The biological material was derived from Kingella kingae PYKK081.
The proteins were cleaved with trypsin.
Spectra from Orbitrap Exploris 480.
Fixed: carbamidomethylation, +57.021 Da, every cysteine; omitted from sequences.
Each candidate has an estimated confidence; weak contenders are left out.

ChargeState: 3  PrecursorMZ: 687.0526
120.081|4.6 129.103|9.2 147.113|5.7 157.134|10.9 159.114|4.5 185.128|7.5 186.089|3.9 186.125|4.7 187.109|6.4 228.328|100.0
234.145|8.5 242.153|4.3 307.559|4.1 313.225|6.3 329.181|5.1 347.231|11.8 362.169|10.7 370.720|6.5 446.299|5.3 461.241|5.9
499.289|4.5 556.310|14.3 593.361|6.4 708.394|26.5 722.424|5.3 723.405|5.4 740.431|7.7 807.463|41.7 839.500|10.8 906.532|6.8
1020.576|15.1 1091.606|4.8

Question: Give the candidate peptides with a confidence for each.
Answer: LAGVTNLAVEANVVDFVLSK
Estimated probability: 0.99
Next best: none in contention

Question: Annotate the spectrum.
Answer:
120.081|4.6[imm. F] 129.103|9.2[y1-H2O] 147.113|5.7[y1] 157.134|10.9[a2] 159.114|4.5[unassigned] 185.128|7.5[b2] 186.089|3.9[AN internal] 186.125|4.7[unassigned] 187.109|6.4[unassigned] 228.328|100.0[unassigned]
234.145|8.5[y2] 242.153|4.3[b3] 307.559|4.1[unassigned] 313.225|6.3[unassigned] 329.181|5.1[TNL internal] 347.231|11.8[y3] 362.169|10.7[VDF internal] 370.720|6.5[unassigned] 446.299|5.3[y4] 461.241|5.9[VVDF internal]
499.289|4.5[unassigned] 556.310|14.3[b6] 593.361|6.4[y5] 708.394|26.5[y6] 722.424|5.3[b8-H2O] 723.405|5.4[b8-NH3] 740.431|7.7[b8] 807.463|41.7[y7] 839.500|10.8[b9] 906.532|6.8[y8]
1020.576|15.1[y9] 1091.606|4.8[y10]

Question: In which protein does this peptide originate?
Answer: Trigger factor (tig, A0AAX2J214), residues 394 to 413.

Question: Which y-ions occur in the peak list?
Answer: y1, y2, y3, y4, y5, y6, y7, y8, y9 and y10.

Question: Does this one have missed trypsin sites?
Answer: No site was missed.

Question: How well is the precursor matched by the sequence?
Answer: The error is -0.1 ppm, given a calculated m/z of 687.0526.